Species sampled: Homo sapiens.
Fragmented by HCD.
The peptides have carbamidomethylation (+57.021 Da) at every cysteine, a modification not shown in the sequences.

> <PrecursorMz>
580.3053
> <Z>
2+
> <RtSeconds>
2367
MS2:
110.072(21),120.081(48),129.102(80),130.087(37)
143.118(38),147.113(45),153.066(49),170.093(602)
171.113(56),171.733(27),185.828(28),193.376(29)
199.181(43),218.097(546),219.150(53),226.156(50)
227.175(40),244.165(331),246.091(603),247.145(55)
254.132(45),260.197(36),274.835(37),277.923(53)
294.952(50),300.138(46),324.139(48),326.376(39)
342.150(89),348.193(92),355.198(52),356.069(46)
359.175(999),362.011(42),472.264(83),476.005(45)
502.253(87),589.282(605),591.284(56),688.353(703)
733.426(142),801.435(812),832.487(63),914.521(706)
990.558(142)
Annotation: 147.113 (y1); 244.165 (y2); 502.253 (y4); 589.282 (y5); 688.353 (y6); 801.435 (y7); 914.521 (y8); 246.091 (b2); 359.175 (b3); 472.264 (b4); 129.102 (y1-H2O); 130.087 (y1-NH3); 226.156 (y2-H2O); 355.198 (y3-H2O); 342.150 (b3-NH3); 218.097 (a2); 199.181 (internal LL-CO); 227.175 (internal LL)
Leading candidate: NMLLVSEEPK
Estimated confidence: near certain, 99%
Modified residues: none; Molecular formula: C50H86N12O17S; Intensity explained: 75%; Backbone bonds with an ion: 7 of 9; Taxon: Homo sapiens; Residues whose order the peaks leave open: N1-M2